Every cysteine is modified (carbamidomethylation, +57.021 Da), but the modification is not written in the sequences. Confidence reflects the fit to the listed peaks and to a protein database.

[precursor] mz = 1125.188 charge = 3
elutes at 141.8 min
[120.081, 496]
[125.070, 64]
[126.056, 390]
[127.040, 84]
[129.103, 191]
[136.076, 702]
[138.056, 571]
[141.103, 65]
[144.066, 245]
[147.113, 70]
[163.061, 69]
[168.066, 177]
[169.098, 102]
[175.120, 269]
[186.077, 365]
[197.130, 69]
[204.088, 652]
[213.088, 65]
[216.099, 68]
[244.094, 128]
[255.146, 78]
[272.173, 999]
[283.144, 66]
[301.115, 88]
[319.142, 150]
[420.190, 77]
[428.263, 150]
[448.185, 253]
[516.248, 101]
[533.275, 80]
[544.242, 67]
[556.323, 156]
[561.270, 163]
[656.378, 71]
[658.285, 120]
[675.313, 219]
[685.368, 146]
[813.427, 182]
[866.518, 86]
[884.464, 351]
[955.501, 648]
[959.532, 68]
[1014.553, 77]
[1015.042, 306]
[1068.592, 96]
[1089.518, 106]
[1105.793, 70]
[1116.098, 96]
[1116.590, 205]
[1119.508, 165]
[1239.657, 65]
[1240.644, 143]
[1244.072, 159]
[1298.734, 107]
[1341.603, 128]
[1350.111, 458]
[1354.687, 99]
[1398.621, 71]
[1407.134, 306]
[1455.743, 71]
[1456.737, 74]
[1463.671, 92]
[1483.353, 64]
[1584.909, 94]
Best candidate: FGNEINPDGSYTYFYETNNGIAAQEQGVPR with a sodium ion in place of a proton (+21.982 Da); the site is not settled (confidence 0.90)
Protein's organism: Bombyx mori
Fragment assignments: 175.12 (y1 +R) | 272.17 (y2 +P) | 428.26 (y4 +GV) | 556.32 (y5 +Q) | 685.37 (y6 +E) | 813.43 (y7 +Q) | 884.46 (y8 +A) | 955.50 (y9 +A) | 1068.59 (y10 +I) | 1239.66 (y12 +NG) | 1244.07 (y22(2+)) | 1350.11 (y24(2+) +PD) | 1407.13 (y25(2+) +N) | 1463.67 (y26(2+) +I) | 319.14 (b3 +FGN) | 448.19 (b4 +E) | 561.27 (b5 +I) | 675.31 (b6 +N) | 255.15 (y2-NH3) | 1341.60 (y24-NH3(2+)) | 1398.62 (y25-NH3(2+)) | 544.24 (b5-NH3) | 658.29 (b6-NH3) | 420.19 (a4) | 533.28 (a5) | 1119.51 (precursor-NH3(3+)) | 197.13 (internal-VP) | 213.09 (internal-PD) | 216.10 (internal-TN) | 244.09 (internal-NE) | 301.12 (internal-GNE) | 120.08 (immonium F) | 136.08 (immonium Y)

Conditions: organism=Bombyx mori. The digestion used trypsin. Which instrument and fragmentation? Q Exactive HF and HCD.